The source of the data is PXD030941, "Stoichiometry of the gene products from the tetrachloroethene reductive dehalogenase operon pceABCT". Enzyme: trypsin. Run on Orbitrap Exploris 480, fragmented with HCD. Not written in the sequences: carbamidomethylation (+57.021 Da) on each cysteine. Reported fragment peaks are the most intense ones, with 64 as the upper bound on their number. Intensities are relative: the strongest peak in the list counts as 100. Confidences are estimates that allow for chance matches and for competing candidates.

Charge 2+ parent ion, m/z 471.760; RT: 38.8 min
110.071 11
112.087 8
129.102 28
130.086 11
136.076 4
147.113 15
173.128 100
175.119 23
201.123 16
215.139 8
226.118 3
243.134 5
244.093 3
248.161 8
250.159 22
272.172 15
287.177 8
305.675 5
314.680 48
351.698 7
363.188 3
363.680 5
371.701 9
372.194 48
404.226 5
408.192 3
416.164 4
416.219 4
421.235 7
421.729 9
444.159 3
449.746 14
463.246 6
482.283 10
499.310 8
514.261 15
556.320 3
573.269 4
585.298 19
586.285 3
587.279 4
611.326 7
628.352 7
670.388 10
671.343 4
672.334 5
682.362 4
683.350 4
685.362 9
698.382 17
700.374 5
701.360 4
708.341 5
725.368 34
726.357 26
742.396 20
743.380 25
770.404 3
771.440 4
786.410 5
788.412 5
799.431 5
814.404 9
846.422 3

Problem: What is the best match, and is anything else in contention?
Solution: TVNEARPR
Probability: 0.99

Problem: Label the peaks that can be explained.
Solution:
y1 175.119
y2 272.172
y4 499.310
y4²⁺ 250.159
y5 628.352
y5²⁺ 314.680
y6 742.396
y6²⁺ 371.701
y7²⁺ 421.235
b2 201.123
b6 671.343
y4-NH3 482.283
y5-NH3 611.326
y5-H2O²⁺ 305.675
y6-NH3 725.368
y6-NH3²⁺ 363.188
a2 173.128
prec-NH3²⁺ 463.246
int. NE 244.093
imm. R-NH3 112.087

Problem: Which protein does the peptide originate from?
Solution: RNA-binding protein (GQ588_03120, A0A857DFX5), residues 74 to 81.